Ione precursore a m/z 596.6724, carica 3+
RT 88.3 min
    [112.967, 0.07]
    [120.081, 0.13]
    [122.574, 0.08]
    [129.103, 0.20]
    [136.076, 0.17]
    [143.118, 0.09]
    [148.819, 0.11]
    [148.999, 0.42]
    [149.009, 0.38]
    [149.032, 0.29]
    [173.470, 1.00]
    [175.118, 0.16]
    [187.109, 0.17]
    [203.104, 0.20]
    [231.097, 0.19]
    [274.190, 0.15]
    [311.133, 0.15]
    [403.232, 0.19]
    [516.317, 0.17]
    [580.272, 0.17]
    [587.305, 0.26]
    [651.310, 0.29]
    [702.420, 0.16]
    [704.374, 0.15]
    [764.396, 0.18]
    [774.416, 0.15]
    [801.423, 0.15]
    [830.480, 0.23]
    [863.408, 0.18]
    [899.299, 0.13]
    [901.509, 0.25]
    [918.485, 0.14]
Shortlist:
1. SNFKPSLLAQK(cm)IEVR (75%)
Measured neutral mass: 1786.995 Da
Fragment matches: 120.081 is Imm-F; 175.118 is y_1; 274.190 is y_2; 403.232 is y_3; 516.317 is y_4; 702.420 is y_5; 774.416 is b_7; 830.480 is y_6; 901.509 is y_7

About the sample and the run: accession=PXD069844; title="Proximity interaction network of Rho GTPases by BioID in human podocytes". The sample comes from Homo sapiens. Sample conditions: material: immortalized podocytes, streptavidin pulldown. Proteolysis was carried out with trypsin. Which instrument? Orbitrap Fusion.